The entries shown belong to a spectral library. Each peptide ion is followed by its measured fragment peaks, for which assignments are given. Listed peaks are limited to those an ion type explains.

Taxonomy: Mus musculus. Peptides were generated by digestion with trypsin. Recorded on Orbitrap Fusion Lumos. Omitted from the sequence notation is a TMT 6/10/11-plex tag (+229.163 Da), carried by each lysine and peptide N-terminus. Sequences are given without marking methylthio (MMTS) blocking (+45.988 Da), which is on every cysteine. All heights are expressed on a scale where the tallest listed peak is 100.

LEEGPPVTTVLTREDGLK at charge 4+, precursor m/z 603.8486
102.055 | 29.4 (immonium E)
230.170 | 32.3 (intact tag)
343.254 | 8.8 (b1)
376.275 | 22.8 (y1)
472.296 | 10.7 (b2)
473.779 | 4.8 (y6²⁺)
524.301 | 7.0 (y7²⁺)
546.381 | 8.9 (y3)
573.344 | 4.4 (a3)
580.844 | 27.6 (y8²⁺)
585.678 | 9.2 (y14³⁺)
601.339 | 10.4 (b3)
630.378 | 28.3 (y9²⁺)
640.349 | 16.9 (b4-H2O)
658.360 | 100.0 (b4)
680.902 | 28.2 (y10²⁺)
722.421 | 6.4 (y11-H2O²⁺)
731.426 | 67.4 (y11²⁺)
755.411 | 6.2 (b5)
771.954 | 5.9 (y12-H2O²⁺)
780.959 | 20.4 (y12²⁺)
820.480 | 8.0 (y13-H2O²⁺)
829.486 | 52.3 (y13²⁺)
951.532 | 8.8 (b7)
Match probability: 99%